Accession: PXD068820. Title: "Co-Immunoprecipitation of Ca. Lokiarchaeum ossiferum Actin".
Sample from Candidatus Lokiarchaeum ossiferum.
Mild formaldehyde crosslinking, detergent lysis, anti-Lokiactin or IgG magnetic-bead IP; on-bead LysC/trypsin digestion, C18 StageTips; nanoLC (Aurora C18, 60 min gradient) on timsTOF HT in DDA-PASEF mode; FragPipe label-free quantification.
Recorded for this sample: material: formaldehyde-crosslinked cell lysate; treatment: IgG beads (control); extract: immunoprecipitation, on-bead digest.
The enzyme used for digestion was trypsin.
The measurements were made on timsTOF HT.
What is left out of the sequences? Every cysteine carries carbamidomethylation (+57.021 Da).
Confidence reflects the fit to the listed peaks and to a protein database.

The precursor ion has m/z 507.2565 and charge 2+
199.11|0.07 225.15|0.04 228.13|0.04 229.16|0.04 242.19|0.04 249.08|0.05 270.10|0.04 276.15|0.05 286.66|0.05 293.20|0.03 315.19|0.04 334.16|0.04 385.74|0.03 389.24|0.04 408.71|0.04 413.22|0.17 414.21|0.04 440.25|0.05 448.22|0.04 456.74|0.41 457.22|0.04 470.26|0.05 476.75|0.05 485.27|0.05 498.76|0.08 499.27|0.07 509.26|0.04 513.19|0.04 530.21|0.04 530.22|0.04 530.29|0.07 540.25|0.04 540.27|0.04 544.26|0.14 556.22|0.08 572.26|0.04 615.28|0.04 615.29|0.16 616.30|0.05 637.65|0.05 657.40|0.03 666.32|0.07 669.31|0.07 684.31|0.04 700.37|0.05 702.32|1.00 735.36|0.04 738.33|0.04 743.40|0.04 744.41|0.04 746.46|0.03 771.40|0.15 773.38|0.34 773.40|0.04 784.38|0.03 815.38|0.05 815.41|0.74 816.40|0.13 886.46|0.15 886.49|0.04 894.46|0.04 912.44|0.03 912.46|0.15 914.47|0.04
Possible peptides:
  TPLSAMHEK, 99%
Modified residues: none | Theoretical neutral mass: 1012.5012 Da | Precursor error: -2.7 ppm | Share of listed intensity explained: 50% | From protein: aminomethyltransferase (NEF87_002430, A0ABY6HRW2) | Organism: Candidatus Lokiarchaeum
Ion assignments: b2 at 199.11, y3 at 413.22, y8-NH3++ at 448.22, y8++ at 456.74, b5 at 470.26, y4 at 544.26, y5 at 615.29, y6 at 702.32, y7 at 815.41, y8-H2O at 894.46, y8 at 912.46
Likely also present: KLNESQAPK/2 at m/z 507.78, with b2 at 242.19, b4 at 485.27, y5 at 530.29, b6 at 700.37, b7 at 771.40, y7 at 773.38, y8 at 886.46